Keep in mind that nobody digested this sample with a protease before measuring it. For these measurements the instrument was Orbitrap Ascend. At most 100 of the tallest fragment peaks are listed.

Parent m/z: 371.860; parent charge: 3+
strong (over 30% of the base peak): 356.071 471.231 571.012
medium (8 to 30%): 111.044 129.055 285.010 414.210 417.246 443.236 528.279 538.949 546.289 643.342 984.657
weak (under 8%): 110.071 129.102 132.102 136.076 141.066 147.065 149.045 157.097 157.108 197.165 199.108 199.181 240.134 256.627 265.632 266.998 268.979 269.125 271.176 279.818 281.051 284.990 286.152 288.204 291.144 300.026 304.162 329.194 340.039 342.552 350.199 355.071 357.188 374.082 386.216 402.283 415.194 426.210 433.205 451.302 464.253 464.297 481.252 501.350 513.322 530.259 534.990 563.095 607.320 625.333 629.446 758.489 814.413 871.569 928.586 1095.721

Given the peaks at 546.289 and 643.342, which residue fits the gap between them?
The gap comes to 97.053. The residue that fits is proline (P), residue mass 97.053.

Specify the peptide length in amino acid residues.
Length: 10 residues.

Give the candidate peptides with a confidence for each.
REAGGPEERL
Match confidence: 0.99
Competing matches: none

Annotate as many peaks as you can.
132.10  y1
269.13  b2-NH3
271.18  y2-NH3
286.15  b2
288.20  y2
329.19  a3
357.19  b3
386.22  a4
414.21  b4
415.19  internal EER
417.25  y3
443.24  a5
471.23  b5
528.28  y4-H2O
546.29  y4
625.33  y5-H2O
643.34  y5

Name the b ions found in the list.
b2, b3, b4 and b5.